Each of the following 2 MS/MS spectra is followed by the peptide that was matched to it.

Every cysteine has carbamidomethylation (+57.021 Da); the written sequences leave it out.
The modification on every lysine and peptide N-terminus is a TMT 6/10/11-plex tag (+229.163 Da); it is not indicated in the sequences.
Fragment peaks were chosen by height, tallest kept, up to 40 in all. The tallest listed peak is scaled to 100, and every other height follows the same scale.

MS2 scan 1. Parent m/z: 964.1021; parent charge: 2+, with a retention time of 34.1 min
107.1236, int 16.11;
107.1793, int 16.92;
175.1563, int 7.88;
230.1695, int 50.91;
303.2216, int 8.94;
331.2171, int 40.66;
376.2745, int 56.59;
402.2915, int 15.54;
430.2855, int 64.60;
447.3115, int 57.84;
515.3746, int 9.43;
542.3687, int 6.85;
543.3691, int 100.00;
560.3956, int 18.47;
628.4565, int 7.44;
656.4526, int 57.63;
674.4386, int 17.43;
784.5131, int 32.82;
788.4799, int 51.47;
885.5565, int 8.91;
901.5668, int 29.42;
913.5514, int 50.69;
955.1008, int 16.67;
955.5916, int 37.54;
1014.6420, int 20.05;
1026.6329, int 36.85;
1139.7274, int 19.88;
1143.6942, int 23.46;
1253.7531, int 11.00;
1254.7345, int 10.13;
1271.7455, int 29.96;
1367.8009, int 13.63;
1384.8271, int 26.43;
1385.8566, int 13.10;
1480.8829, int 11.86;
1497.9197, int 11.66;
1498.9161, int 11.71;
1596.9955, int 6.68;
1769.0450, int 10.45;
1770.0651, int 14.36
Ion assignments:
  376.27 y1
  447.31 y2
  560.40 y3
  674.44 y4
  788.48 y5
  901.57 y6
  1014.64 y7
  1143.69 y8
  1271.75 y9
  1384.83 y10
  1497.92 y11
  1597.00 y12
  331.22 b1
  430.29 b2
  543.37 b3
  656.45 b4
  784.51 b5
  913.55 b6
  1026.63 b7
  1139.73 b8
  1253.75 b9
  1367.80 b10
  1480.88 b11
  1254.73 y9-NH3
  303.22 a1
  402.29 a2
  515.37 a3
  628.46 a4
  885.56 a6
  955.10 p-H2O 2+
  955.59 p-NH3 2+
  230.17 cleaved tag
  1498.92 y11 isotope
Match: TVLIQELINNIAK, probability 99%
Elemental formula: C82[13C]8H157N19[15N]2O24
Calculated monoisotopic mass: 1926.1919 Da
Protein: ATP synthase subunit beta (atpD, A0A3T1CKB5)
Position in protein: 165-177
Organism: Qipengyuania flava
Residues whose order the peaks leave open: none

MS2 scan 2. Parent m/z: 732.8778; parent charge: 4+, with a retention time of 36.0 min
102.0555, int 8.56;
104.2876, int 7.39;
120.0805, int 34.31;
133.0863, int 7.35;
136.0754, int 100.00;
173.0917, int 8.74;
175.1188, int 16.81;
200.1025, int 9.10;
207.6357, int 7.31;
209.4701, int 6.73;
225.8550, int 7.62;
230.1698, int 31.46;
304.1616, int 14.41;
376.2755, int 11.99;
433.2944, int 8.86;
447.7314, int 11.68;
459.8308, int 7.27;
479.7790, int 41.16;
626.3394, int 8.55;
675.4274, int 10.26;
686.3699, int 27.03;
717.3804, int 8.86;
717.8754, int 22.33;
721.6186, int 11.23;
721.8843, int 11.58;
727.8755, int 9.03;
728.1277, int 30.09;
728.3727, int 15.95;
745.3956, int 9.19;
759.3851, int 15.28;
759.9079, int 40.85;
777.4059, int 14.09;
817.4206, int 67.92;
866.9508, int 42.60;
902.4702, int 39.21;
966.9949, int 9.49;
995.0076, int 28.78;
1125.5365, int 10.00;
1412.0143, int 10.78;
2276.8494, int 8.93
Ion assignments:
  175.12 y1
  304.16 y2
  479.78 y6 2+
  686.37 y10 2+
  759.91 y11 2+
  817.42 y12 2+
  866.95 y13 2+
  902.47 y14 2+
  995.01 y17 2+
  777.41 b5
  1125.54 b9
  759.39 b5-H2O
  728.37 p-H2O 4+
  200.10 internal-GAA
  102.06 E immonium
  120.08 F immonium
  136.08 Y immonium
  230.17 cleaved tag
Match: VM(+15.99)AETYGGAAVDFANIDKAPEER, probability 90%
Elemental formula: C122[13C]8H204N30[15N]2O42S
Calculated monoisotopic mass: 2927.4741 Da
Protein: Elongation factor Tu (tuf, A0A222ET68)
Position in protein: 35-57
Organism: Qipengyuania flava
Residues whose order the peaks leave open: V1-T5, G7-A9, A14-D17, K18-E21

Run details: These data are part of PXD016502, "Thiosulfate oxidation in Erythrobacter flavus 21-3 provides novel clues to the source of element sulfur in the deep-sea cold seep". This one is from Qipengyuania flava. Protein cleavage by trypsin. These are HCD spectra acquired on Q Exactive Plus.